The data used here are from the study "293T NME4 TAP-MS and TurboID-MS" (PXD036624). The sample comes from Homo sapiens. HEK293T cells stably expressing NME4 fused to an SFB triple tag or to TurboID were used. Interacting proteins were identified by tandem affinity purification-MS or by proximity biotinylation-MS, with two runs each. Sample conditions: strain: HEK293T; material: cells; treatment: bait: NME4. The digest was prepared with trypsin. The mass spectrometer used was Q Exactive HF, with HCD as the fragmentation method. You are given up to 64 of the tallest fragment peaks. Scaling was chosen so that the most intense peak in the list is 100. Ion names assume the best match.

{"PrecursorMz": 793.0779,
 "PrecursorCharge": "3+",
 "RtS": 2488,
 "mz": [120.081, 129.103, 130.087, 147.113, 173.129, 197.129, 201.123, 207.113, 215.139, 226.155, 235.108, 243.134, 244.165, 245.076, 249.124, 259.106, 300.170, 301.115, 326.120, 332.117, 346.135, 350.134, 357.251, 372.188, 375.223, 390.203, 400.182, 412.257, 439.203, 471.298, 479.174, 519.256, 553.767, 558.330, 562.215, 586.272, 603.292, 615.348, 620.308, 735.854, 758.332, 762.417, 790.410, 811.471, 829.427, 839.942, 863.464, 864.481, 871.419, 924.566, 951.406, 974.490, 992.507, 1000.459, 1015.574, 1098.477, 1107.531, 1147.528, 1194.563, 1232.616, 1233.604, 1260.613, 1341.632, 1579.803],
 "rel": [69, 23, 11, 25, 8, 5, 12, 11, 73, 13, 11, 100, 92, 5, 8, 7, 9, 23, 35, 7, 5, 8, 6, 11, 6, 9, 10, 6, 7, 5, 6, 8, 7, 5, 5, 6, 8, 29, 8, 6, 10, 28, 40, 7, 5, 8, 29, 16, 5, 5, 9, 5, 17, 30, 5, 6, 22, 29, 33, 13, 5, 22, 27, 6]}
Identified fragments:
129.103  y1-H2O
130.087  y1-NH3
147.113  y1
301.115  b3
372.188  a4
375.223  y3
400.182  b4
790.410  y16^2
839.942  y17^2
1015.574  y10
1107.531  b22-NH3^2
1579.803  y16
Candidate: GDQVLWVPGSDHAGIATQAVVEK, probability 90%
Molecular formula: C105H165N29O34 | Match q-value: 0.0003 | From protein: Valine--tRNA ligase, mitochondrial (VARS2, Q5ST30) | Location: 174-196 | Species: Homo sapiens